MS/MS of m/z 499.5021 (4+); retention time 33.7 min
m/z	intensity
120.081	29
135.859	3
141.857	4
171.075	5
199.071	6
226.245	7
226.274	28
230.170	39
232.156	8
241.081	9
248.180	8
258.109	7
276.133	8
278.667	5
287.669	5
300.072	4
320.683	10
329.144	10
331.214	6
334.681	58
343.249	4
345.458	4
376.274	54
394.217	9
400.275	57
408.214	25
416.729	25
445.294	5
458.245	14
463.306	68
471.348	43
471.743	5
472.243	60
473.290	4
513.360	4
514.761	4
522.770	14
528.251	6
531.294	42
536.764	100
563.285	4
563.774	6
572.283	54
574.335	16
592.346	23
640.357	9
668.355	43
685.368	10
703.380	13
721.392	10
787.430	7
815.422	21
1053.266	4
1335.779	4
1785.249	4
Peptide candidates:
- [TMT6plex]-TAEHFQEAMEESK[TMT6plex] [99%]
Modifications: a TMT 6/10/11-plex tag on the N-terminus and a TMT 6/10/11-plex tag on K13 | Chemical formula: C80[13C]8H137N19[15N]2O29S | Theoretical neutral mass: 1993.9821 Da | Mass error: -1.4 ppm | Intensity explained: 71% | Protein's organism: Homo sapiens | Observed mass: 1993.979 Da | Residues whose order the peaks leave open: A2-E3
Peak assignments:
  536.76 b7^2
  463.31 y2
  472.24 b6^2
  334.68 b4^2
  572.28 b8^2
  376.27 y1
  668.36 b4
  531.29 b3
  230.17 tag ion
  120.08 immonium F
  408.21 b5^2
  592.35 y3
  815.42 b5
  574.34 y3-H2O
  703.38 y4-H2O
  721.39 y4
  329.14 internal QEA
  640.36 a4
  276.13 internal FQ
  232.16 y2^2
  787.43 a5
  258.11 internal QE
  528.25 b7-NH3^2
  331.21 b1
  563.77 b8-NH3^2
  445.29 y2-H2O
  287.67 y3-H2O^2

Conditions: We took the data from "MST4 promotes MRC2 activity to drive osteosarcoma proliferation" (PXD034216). The specimen is from Homo sapiens. Conditions of this sample: strain: SaOS-2; material: osteosarcoma cells; tmt mix: MST4 overexpression and empty vector control, three replicates each. Proteins were subjected to digestion with trypsin. These are HCD spectra acquired on Orbitrap Fusion.